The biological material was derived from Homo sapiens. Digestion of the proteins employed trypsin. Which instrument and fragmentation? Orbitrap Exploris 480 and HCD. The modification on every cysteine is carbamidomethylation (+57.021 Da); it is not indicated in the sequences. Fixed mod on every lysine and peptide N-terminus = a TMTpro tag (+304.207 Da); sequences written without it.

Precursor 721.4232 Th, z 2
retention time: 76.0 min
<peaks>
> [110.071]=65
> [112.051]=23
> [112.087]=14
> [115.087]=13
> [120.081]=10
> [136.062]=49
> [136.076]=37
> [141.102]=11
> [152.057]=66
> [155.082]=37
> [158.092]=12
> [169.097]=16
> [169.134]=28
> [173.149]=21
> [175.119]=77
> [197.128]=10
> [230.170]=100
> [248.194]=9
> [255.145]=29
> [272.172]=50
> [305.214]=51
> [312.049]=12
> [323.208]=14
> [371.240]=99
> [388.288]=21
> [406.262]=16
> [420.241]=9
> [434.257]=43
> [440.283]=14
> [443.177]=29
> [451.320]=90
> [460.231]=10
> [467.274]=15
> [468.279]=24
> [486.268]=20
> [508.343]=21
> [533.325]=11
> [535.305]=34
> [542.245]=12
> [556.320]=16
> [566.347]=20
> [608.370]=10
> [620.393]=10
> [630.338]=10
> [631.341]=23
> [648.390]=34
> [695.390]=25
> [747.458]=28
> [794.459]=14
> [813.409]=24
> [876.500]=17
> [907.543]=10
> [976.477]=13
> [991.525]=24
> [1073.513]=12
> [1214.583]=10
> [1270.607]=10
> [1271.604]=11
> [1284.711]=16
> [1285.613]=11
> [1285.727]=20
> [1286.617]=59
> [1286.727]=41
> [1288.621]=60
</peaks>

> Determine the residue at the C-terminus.
K, that is, lysine.

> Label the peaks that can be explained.
ion	m/z
tag ion	305.214
a_1	406.262
b_1	434.257
y_1	451.320
b_2	535.305
y_2	566.347
a_3	620.393
b_3	648.390
y_3	695.390
b_4	747.458
y_4	794.459
b_5	876.500
y_5	907.543
b_6	991.525

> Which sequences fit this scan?
ETLVEDK [0.99]
Probably co-isolated: YYPTEDVPR (2+), giving y_1 175.119, y_2 272.172, y_3 371.240, y_4 486.268, b_2 631.341, y_7 813.409, y_8 976.477, b_6 1073.513